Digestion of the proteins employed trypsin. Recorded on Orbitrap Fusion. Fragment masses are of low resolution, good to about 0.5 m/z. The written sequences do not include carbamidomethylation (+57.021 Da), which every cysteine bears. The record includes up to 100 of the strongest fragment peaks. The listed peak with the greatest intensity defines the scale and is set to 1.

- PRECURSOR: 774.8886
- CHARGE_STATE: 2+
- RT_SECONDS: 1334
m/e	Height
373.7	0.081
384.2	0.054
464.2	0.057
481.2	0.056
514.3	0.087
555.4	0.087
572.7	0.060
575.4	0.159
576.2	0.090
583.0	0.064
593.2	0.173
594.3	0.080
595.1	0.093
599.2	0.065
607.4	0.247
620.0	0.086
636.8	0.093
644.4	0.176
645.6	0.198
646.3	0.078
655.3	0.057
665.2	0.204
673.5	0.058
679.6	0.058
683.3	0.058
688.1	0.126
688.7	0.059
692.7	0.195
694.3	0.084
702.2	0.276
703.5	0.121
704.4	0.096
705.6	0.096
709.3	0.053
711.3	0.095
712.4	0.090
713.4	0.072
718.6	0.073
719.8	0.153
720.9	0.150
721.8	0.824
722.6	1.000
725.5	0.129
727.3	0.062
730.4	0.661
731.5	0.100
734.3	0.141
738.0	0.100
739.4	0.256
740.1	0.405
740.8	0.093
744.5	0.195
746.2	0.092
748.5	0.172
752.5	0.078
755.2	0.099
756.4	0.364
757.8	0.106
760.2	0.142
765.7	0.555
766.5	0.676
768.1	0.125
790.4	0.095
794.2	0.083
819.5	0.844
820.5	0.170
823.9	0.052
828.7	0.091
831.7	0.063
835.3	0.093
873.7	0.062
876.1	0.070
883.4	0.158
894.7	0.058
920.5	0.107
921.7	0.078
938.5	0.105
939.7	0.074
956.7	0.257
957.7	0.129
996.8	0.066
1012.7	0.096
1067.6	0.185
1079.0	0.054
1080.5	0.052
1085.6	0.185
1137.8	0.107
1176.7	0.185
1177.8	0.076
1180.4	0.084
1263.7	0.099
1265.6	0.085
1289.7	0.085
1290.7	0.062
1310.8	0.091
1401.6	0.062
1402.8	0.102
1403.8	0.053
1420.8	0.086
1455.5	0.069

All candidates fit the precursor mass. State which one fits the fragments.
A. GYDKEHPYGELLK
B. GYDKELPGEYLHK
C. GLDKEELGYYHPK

Result: A, GYDKEHPYGELLK.

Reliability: 99%
Peaks accounted for:
722.6: y6
819.5: y7
730.4: b6
765.7: precursor-18(2+)
956.7: y8
607.4: y10(2+)
1067.6: y9-18
1176.7: b10
1085.6: y9
593.2: b5
820.5: y7+i
575.4: b5-18
957.7: y8+i
938.5: y8-18
1402.8: b12
731.5: b6+i
1289.7: b11
594.3: b5+i
1177.8: b10+i
1290.7: b11+i
464.2: b4
1403.8: b12+i